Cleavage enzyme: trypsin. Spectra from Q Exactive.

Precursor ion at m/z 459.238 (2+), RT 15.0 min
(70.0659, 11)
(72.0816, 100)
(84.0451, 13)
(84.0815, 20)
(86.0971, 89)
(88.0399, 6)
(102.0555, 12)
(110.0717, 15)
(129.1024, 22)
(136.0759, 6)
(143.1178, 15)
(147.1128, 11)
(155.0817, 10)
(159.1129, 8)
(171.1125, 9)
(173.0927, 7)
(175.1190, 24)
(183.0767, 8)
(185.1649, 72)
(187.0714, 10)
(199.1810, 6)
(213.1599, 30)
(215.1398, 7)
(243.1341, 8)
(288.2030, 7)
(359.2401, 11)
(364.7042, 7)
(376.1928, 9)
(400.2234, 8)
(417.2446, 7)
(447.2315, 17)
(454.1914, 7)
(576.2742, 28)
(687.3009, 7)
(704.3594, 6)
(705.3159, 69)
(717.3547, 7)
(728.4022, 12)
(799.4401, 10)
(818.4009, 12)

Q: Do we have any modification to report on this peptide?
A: None.

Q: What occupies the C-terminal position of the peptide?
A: Arginine [R].

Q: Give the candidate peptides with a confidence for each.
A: VLEEASNR
Chance of being right: 99%

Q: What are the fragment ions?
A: 72.0816 -> immonium V | 86.0971 -> immonium L/I | 185.1649 -> a2 | 705.3159 -> y6 | 213.1599 -> b2 | 576.2742 -> y5 | 175.1190 -> y1 | 447.2315 -> y4 | 84.0451 -> immonium E-H2O | 102.0555 -> immonium E | 818.4009 -> y7 | 376.1928 -> y3 | 243.1341 -> internal LE | 215.1398 -> internal LE-CO | 687.3009 -> y6-H2O